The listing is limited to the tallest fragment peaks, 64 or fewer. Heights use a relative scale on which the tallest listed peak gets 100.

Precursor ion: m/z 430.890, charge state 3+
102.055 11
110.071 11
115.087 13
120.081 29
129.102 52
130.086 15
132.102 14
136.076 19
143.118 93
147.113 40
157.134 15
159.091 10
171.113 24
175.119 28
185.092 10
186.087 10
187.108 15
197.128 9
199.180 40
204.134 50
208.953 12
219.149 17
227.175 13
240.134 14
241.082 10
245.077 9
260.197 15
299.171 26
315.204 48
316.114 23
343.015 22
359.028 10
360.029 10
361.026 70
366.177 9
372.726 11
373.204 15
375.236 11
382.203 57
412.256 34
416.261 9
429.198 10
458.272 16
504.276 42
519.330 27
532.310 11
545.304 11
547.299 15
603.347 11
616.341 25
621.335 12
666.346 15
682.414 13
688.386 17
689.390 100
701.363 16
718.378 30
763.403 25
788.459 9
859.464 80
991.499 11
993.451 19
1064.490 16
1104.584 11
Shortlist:
1. ILADEDDPKFK [0.90]
Molecular formula: C58H91N13O20
Order taken from the database: D4-D7, P8-F10
Fragment annotation:
mz,ion
102.055,imm(E)
120.081,imm(F)
129.102,y1-H2O
130.086,y1-NH3
147.113,y1
199.180,a2
227.175,b2
519.330,y4
616.341,y5-H2O
993.451,y8
1064.490,y9

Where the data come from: The sample comes from Nicotiana benthamiana. Experimental condition: material: leaf nuclear fractions and isolated Cajal bodies; extract: fluorescence-activated sorted nuclei and particles, crosslink reversed; method: label-free, Orbitrap Exploris 480, top20 HCD; pooled peak list. Peptides were produced with trypsin as the protease. Fragment peaks have been charge-reduced to 1+ wherever their charge could be determined.